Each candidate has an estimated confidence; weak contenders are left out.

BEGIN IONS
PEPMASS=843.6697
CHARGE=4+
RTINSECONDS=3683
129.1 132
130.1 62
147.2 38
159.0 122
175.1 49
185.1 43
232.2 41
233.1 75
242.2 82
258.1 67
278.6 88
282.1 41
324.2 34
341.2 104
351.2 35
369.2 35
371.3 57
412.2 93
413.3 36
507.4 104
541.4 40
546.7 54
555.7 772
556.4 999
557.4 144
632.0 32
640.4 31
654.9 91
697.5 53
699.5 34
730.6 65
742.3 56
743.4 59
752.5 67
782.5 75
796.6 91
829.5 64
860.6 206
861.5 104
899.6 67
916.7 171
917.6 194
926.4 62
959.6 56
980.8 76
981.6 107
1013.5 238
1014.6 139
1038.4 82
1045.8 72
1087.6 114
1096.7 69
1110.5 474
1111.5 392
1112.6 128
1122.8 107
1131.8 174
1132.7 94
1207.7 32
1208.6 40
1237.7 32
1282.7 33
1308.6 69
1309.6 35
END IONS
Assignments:
175.1 y1
232.2 y2
556.4 y5
278.6 y5^2+
742.3 y6
829.5 y7
1013.5 y9
507.4 y9^2+
1110.5 y10
555.7 y10^2+
1282.7 y12
242.2 b2
371.3 b3
1237.7 b10
1308.6 b11
654.9 b11^2+
796.6 b13^2+
860.6 b14^2+
1045.8 b17^2+
1131.8 b19^2+
899.6 y8-NH3
1038.4 y27-H2O^3+
1122.8 b19-H2O^2+
916.7 y8 or b15^2+
159.0 imm W
557.4 y5 isotope
1014.6 y9 isotope
1111.5 y10 isotope
1309.6 b11 isotope
Interpretation: LKEYSETEKEAPWQIQETAPPSSWPQVGR
Confidence: 0.99
Lower-ranked matches: none in contention
PTMs: none
Chemical formula: C151H227N39O49
Calculated monoisotopic mass: 3370.6470 Da
Precursor error: +0.8 ppm
Matched intensity: 68%
Backbone bonds with an ion: 14 of 28
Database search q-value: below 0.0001
From protein: Multidrug resistance-associated protein 1 (ABCC1, P33527)
Protein positions: 1264-1292
Species: Homo sapiens
Measured neutral mass: 3370.650 Da
Stretches of unproven order: L1-K2, Y4-E10, P12-W13, I15-E17, T18-A19, P21-S22, P25-V27

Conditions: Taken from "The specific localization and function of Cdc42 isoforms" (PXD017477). The sample derives from Homo sapiens. Proteins were cut into peptides with trypsin. Data were collected with HCD fragmentation on Orbitrap Fusion. Fragment m/z values are accurate only to about 0.5.